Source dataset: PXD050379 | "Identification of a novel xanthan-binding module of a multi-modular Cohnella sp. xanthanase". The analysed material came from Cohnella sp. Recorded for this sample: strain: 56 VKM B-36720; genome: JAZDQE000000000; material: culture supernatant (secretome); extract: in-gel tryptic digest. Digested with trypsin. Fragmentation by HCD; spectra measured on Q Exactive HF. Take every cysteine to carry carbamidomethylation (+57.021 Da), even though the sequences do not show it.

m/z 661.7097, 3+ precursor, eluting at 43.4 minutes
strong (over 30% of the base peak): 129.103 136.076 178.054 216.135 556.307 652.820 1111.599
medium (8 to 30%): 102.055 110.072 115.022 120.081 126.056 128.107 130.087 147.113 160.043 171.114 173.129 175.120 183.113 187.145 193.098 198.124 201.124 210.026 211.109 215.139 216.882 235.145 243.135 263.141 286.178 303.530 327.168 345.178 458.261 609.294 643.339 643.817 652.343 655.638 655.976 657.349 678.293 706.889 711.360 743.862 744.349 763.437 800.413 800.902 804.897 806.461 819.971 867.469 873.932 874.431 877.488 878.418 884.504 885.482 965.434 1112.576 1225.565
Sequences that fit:
1) SKEIIVTTPHATAAFVAAR	very high
Modified residues: none | Elemental formula: C89H147N25O26 | Calculated mass: 1982.0949 Da | Error: +6.2 ppm | Explained intensity: 33% | Backbone bonds with an ion: 9 of 18 | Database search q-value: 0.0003 | Residues the ladder does not order: S1-K2, P9-H10, T12-A18
Marked peaks: {"175.120": "y1", "806.461": "y8", "877.488": "y9", "1111.599": "y11", "556.307": "y11^2", "657.349": "y13^2", "706.889": "y14^2", "763.437": "y15^2", "819.971": "y16^2", "884.504": "y17^2", "216.135": "b2", "345.178": "b3", "458.261": "b4", "286.178": "b5^2", "198.124": "b2-H2O", "327.168": "b3-H2O", "102.055": "imm E", "110.072": "imm H", "120.081": "imm F"}